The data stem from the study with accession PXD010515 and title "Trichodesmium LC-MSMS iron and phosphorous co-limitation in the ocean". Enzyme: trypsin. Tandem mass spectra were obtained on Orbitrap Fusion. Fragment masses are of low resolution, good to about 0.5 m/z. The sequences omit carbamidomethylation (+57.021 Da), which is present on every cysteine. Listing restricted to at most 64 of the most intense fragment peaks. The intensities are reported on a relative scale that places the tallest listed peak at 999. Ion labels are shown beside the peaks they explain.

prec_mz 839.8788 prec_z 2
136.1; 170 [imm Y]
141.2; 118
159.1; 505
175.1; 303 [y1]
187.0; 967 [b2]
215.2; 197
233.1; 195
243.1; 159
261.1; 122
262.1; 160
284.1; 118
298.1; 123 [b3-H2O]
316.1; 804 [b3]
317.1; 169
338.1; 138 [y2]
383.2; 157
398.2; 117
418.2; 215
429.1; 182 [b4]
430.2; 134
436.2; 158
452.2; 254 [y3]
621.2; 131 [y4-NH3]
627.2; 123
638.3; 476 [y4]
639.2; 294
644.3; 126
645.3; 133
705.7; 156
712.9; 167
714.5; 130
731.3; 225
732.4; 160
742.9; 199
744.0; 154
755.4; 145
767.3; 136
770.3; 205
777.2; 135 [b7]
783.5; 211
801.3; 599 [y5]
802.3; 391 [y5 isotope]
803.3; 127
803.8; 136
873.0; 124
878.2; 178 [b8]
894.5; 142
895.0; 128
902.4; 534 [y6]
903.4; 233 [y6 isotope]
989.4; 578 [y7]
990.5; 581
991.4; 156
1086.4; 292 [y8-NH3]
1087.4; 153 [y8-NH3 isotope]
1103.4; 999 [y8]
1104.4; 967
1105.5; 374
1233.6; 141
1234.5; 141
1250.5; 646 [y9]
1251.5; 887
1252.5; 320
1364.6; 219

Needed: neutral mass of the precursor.
The calculation (m/z − 1.00728) × 2 returns 1677.743 Da.

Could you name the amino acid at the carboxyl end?
Arginine, symbol R.

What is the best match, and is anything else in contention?
GEELFNSTYWNYR [0.99]